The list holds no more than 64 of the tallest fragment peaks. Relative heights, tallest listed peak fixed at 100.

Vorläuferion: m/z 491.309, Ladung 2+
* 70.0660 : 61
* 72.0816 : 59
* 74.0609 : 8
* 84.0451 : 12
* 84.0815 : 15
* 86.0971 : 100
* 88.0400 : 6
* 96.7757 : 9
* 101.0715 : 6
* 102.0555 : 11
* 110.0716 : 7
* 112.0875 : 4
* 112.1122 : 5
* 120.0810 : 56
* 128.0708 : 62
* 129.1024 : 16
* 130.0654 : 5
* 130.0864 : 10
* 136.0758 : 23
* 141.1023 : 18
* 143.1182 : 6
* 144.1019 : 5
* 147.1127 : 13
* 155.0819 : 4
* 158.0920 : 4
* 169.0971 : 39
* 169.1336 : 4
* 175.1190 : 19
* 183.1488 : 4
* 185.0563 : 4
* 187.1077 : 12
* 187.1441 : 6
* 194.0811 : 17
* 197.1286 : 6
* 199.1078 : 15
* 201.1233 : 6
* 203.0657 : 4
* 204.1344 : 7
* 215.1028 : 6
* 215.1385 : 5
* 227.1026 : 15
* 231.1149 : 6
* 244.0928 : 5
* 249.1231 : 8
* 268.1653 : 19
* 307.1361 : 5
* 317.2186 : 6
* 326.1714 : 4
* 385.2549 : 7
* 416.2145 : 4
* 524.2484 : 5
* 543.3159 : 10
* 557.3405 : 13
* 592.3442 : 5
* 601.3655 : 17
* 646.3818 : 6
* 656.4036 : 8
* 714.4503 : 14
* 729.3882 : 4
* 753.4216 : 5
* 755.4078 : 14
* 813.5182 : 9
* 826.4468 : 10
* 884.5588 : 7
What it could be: {"PAVLGLNLGK": "uncertain, 50%", "PAVLGINLGK": "uncertain, 50%"}
I/L variants: identical fragment masses.
Peaks accounted for (top candidate):
  86.0971 imm(L/I)
  70.0660 imm(P)
  72.0816 imm(V)
  169.0971 b2
  268.1653 b3
  141.1023 a2
  601.3655 y6
  129.1024 y1-18
  84.0815 imm(K-17)
  714.4503 y7
  147.1127 y1
  187.1077 y2-17
  130.0864 y1-17
  813.5182 y8
  204.1344 y2
  884.5588 y9
  317.2186 y3

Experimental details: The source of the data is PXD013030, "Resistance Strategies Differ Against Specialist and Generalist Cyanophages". Experimental condition: organism: Synechococcus; treatment: cyanophage infection. enzyme=trypsin. Acquired on Q Exactive with HCD.